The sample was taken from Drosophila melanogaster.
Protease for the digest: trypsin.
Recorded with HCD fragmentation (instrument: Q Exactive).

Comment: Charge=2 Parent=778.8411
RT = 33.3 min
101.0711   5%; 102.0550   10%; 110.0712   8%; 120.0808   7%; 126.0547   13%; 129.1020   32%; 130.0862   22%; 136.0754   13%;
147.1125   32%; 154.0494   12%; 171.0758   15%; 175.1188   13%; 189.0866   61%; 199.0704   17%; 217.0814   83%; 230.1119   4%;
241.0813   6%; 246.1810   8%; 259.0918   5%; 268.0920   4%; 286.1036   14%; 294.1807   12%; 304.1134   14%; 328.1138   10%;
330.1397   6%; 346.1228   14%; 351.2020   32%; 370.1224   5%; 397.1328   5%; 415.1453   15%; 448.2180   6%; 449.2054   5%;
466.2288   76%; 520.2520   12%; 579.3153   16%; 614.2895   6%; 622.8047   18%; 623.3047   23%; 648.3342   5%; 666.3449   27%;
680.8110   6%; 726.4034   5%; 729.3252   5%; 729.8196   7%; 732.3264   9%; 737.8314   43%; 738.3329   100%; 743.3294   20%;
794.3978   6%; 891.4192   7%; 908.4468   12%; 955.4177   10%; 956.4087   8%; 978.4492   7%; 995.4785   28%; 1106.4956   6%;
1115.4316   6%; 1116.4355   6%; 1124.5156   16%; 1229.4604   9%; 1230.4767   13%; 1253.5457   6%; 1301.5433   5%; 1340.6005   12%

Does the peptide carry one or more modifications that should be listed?
Yes, modified as follows: deamidation on N11.

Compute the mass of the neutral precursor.
The calculation (m/z − 1.00728) × 2 returns 1555.668 Da.

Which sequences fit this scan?
SESEESNQSLN[Deamidated]GFK
Est. probability: 0.99

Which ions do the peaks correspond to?
217.0814 b2, 466.2288 y4, 189.0866 a2, 147.1125 y1, 129.1020 y1-H2O, 351.2020 y3, 995.4785 y9, 666.3449 y6, 130.0862 y1-NH3, 199.0704 b2-H2O, 579.3153 y5, 1124.5156 y10, 415.1453 b4-H2O, 286.1036 b3-H2O, 304.1134 b3, 346.1228 internal ESE, 294.1807 y2, 1340.6005 y12, 908.4468 y8, 328.1138 internal ESE-H2O, 102.0550 imm. E, 120.0808 imm. F, 978.4492 y9-NH3, 891.4192 y8-NH3, 241.0813 internal EE-H2O, 448.2180 y4-H2O, 794.3978 y7, 330.1397 internal SNQ, 101.0711 imm. Q, 449.2054 y4-NH3, 259.0918 internal EE, 648.3342 y6-H2O

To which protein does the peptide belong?
ATP-dependent DNA helicase Q5 (RecQ5-RB, R4NTS1), residues 816 to 829; the same sequence is also encoded elsewhere (other genes: 1).

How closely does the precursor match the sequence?
The theoretical value, m/z 778.8392, yields a relative error of +2.5 ppm.

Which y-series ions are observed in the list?
y1, y2, y3, y4, y5, y6, y7, y8, y9, y10 and y12.